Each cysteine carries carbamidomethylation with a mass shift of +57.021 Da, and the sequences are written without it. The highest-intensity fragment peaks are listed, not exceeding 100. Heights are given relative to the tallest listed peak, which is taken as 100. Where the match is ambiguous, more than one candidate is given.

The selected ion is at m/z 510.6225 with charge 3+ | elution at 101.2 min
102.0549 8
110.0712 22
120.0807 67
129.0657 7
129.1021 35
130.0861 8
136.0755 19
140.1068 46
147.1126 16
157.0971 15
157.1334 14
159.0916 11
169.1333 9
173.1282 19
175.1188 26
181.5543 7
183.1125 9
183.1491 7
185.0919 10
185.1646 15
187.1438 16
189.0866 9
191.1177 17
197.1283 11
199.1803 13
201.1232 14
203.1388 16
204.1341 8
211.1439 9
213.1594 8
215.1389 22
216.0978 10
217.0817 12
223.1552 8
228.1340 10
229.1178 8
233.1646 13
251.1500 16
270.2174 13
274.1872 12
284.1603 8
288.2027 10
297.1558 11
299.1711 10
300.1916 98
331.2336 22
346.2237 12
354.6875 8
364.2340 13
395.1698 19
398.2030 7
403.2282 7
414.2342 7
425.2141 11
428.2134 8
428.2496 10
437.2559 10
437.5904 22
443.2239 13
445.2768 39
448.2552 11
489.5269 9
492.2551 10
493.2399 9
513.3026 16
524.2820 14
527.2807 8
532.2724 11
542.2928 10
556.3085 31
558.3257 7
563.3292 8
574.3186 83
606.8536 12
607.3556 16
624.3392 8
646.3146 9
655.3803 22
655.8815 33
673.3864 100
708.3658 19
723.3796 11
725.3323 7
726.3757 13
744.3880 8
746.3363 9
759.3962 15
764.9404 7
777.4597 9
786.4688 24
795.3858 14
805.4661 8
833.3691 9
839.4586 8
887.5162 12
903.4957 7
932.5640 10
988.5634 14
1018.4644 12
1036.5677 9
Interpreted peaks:
147.1126 y1 +K
331.2336 y2 +K[Propionyl]
445.2768 y3 +N
574.3186 y4 +E
673.3864 y5 +V
786.4688 y6 +L
887.5162 y7 +T
988.5634 y8 +T
129.0657 b2 +AG
228.1340 b3 +V
443.2239 b5 +NT
542.2928 b6 +V
744.3880 b8 +TT
129.1021 y1-H2O
130.0861 y1-NH3
428.2496 y3-NH3
556.3085 y4-H2O
655.3803 y5-H2O
425.2141 b5-H2O
524.2820 b6-H2O
726.3757 b8-H2O
839.4586 b9-H2O
414.2342 internal VNTV
428.2134 internal ENK[Propionyl]
527.2807 internal VENK[Propionyl]
102.0549 immonium E
Putative IDs:
1. AGVNTVTTLVENK[Propionyl]K	0.90
Modifications: propionylation on K13
Formula: C66H116N18O23
Monoisotopic mass: 1528.8461 Da
Mass error: -0.3 ppm
Matched intensity: 34%
Organism: Homo sapiens
Stretches of unproven order: A1-G2, N4-T5

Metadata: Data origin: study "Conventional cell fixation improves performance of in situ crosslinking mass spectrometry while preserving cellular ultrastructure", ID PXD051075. Species listed for the study: Escherichia coli and Homo sapiens. Sample details: strain: A549; material: cells; treatment: 4% formaldehyde fixation; dose: 1 mM labeling reagent; time: 30 min labeling; medium: Ham's F-12K with 10% FBS. Protease: trypsin. The mass spectrometer used was Orbitrap Eclipse, with HCD as the fragmentation method.